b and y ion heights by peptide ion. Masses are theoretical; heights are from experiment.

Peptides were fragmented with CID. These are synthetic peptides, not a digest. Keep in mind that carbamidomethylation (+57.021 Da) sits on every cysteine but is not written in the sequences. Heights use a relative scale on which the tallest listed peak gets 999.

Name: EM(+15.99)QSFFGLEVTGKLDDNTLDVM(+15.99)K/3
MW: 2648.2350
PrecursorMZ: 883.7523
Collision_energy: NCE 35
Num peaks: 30
393.217 40 y3
508.244 30 y4
590.282 10 y10++
621.328 120 y5
639.244 20 b5
654.329 30 y11++
682.840 100 y12++
722.375 40 y6
733.364 200 y13++
782.898 100 y14++
786.313 110 b6
792.392 20 b14++
836.418 130 y7
843.334 20 b7
847.419 260 y15++
849.906 40 b15++
903.961 50 y16++
907.419 50 b16++
932.472 699 y17++
951.445 50 y8
1006.006 999 y18++
1066.472 90 y9
1071.507 20 b19++
1079.540 370 y19++
1123.057 340 y20++
1129.020 20 b20++
1178.554 100 b21++
1179.556 110 y10
1184.529 10 b10
1187.086 240 y21++

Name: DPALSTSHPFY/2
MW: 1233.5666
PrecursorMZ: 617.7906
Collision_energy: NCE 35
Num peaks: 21
182.081 10 y1
213.087 50 b2
284.124 410 b3
329.150 20 y2
397.208 330 b4
426.202 190 y3
484.240 140 b5
511.751 10 y9++
527.254 90 b10++
560.277 120 y10++
563.261 60 y4
585.288 40 b6
650.293 120 y5
672.320 30 b7
751.341 220 y6
809.379 170 b8
838.373 999 y7
906.432 10 b9
951.457 240 y8
1022.494 70 y9
1053.500 80 b10

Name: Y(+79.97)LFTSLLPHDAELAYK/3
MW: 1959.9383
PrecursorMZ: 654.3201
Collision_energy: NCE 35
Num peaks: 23
357.121 160 b2
473.735 70 y8++
504.189 120 b3
522.261 769 y9++
576.778 30 b9++
578.803 639 y10++
605.237 140 b4
623.340 20 y5
634.292 60 b10++
635.346 370 y11++
669.810 10 b11++
678.862 330 y12++
692.269 20 b5
694.377 10 y6
729.385 490 y13++
734.331 10 b12++
802.920 999 y14++
805.353 200 b6
809.404 20 y7
859.462 20 y15++
907.924 10 b15++
918.437 200 b7
1043.516 30 y9

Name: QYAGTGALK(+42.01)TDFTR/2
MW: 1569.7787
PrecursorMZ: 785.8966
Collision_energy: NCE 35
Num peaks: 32
276.167 70 y2
292.129 110 b2
363.166 120 b3
420.188 20 b4
423.235 220 y3
461.753 20 y7++
517.269 20 b10++
521.235 50 b5
525.783 40 y9++
538.262 330 y4
574.783 10 b11++
576.306 50 y10++
578.257 30 b6
604.817 210 y11++
639.310 999 y5
640.336 330 y12++
649.294 50 b7
698.841 30 b13++
721.867 70 y13++
762.378 140 b8
809.415 889 y6
922.499 669 y7
932.484 110 b9
993.536 240 y8
1033.531 70 b10
1050.558 799 y9
1148.558 100 b11
1151.605 180 y10
1208.627 390 y11
1279.664 350 y12
1295.627 60 b12
1396.674 60 b13

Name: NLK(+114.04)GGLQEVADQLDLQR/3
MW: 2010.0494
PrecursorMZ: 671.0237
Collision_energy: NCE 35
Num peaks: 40
228.134 60 b2
303.178 180 y2
386.719 40 y6++
413.233 40 b7++
416.262 300 y3
444.233 70 y7++
470.272 360 b3
477.754 140 b8++
479.751 110 y8++
527.294 480 b4
529.285 80 y9++
531.289 999 y4
562.807 410 b10++
584.315 100 b5
593.807 40 y10++
620.320 240 b11++
644.373 509 y5
657.836 40 y11++
684.349 350 b12++
697.399 100 b6
714.378 30 y12++
740.891 909 b13++
742.889 50 y13++
771.400 330 y14++
772.431 270 y6
798.405 669 b14++
825.458 100 b7
854.947 180 b15++
887.458 549 y7
892.469 390 y15++
918.976 210 b16++
949.010 10 y16++
954.500 160 b8
958.495 509 y8
1053.569 130 b9
1057.564 40 y9
1124.606 80 b10
1186.606 20 y10
1239.633 30 b11
1367.691 10 b12

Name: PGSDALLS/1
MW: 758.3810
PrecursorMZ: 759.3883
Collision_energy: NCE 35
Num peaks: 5
242.114 30 b3
357.140 490 b4
428.178 140 b5
541.262 500 b6
654.346 999 b7

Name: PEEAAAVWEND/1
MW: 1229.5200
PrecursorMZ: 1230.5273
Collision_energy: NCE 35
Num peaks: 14
356.145 140 b3
427.182 220 b4
498.219 130 b5
563.210 120 y4
569.257 669 b6
662.278 50 y5
668.325 999 b7
733.315 70 y6
804.352 80 y7
854.404 579 b8
875.389 20 y8
983.447 549 b9
1004.432 50 y9
1097.490 410 b10

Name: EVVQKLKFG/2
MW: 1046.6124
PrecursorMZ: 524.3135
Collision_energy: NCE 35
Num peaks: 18
223.108 873 y2
229.118 368 b2
296.694 103 y5++
328.187 126 b3
351.203 494 y3
360.724 92 y6++
410.258 999 y7++
413.263 69 b7++
456.245 92 b4
459.792 299 y8++
464.287 528 y4
486.797 632 b8++
584.340 126 b5
592.382 769 y5
697.424 425 b6
720.440 597 y6
819.509 769 y7
825.519 632 b7

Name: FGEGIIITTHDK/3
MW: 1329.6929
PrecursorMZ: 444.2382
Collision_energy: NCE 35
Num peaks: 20
147.113 10 y1
205.097 110 b2
262.140 30 y2
301.151 70 y5++
334.140 50 b3
357.693 160 y6++
391.161 20 b4
399.199 40 y3
414.235 100 y7++
470.777 30 y8++
499.287 240 y9++
500.246 150 y4
504.245 120 b5
563.809 460 y10++
592.320 999 y11++
601.294 380 y5
617.329 180 b6
714.378 180 y6
730.413 30 b7
827.462 60 y7

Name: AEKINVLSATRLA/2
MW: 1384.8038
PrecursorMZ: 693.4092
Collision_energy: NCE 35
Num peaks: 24
329.182 45 b3
359.240 91 y3
384.734 23 b7++
442.266 272 b4
460.288 91 y4
529.322 159 y10++
531.325 454 y5
556.309 68 b5
592.343 500 b11++
593.369 545 y11++
618.357 590 y6
648.885 999 b12++
655.377 340 b6
657.891 91 y12++
731.441 659 y7
768.461 227 b7
830.509 204 y8
855.493 114 b8
926.531 45 b9
944.552 704 y9
1027.578 68 b10
1057.636 363 y10
1183.679 91 b11
1185.731 23 y11

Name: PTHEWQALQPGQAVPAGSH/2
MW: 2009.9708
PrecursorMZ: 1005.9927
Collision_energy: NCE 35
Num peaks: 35
465.209 20 b4
468.220 380 y5
567.289 80 y6
581.304 20 y12++
594.793 10 b10++
623.304 20 b11++
638.326 70 y7
651.289 60 b5
766.384 20 y8
772.386 30 b14++
779.347 70 b6
820.913 10 b15++
823.406 30 y9
838.413 20 y16++
850.384 140 b7
856.431 30 b16++
884.942 30 b17++
906.942 50 y17++
920.458 999 y10
928.458 50 b18++
957.466 120 y18++
963.468 310 b8
1048.517 50 y11
1091.527 919 b9
1161.601 80 y12
1188.580 30 b10
1232.638 110 y13
1360.697 20 y14
1373.660 60 b12
1444.697 50 b13
1543.765 519 b14
1546.776 40 y15
1675.819 10 y16
1711.855 10 b16
1855.909 10 b18

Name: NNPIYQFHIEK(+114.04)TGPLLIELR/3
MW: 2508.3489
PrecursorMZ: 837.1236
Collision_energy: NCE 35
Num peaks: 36
288.203 30 y2
326.146 20 b3
417.246 30 y3
427.279 30 y7++
439.230 30 b4
530.330 80 y4
602.293 20 b5
627.382 40 y10++
628.807 10 b10++
643.414 70 y5
691.904 100 y11++
730.352 20 b6
748.446 20 y12++
749.875 30 b11++
756.498 310 y6
800.399 110 b12++
816.975 70 y13++
828.910 40 b13++
853.551 250 y7
877.420 20 b7
890.509 80 y14++
910.572 190 y8
933.979 20 b15++
954.539 70 y15++
990.521 40 b16++
1011.620 100 y9
1014.479 20 b8
1036.070 130 y16++
1047.062 40 b17++
1092.612 50 y17++
1111.584 10 b18++
1127.563 20 b9
1141.139 999 y18++
1253.758 10 y10
1256.606 40 b10
1498.744 10 b11

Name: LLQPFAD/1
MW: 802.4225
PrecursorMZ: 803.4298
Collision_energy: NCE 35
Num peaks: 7
352.150 30 y3
355.234 30 b3
449.203 999 y4
577.262 150 y5
599.355 90 b5
670.392 529 b6
690.346 20 y6

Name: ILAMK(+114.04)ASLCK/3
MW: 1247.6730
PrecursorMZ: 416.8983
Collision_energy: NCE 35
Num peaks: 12
227.175 150 b2
298.213 40 b3
307.143 20 y2
336.199 30 b5++
371.718 20 b6++
410.721 110 y6++
429.253 30 b4
476.241 60 y7++
507.260 110 y4
511.760 999 y8++
568.302 160 y9++
578.297 70 y5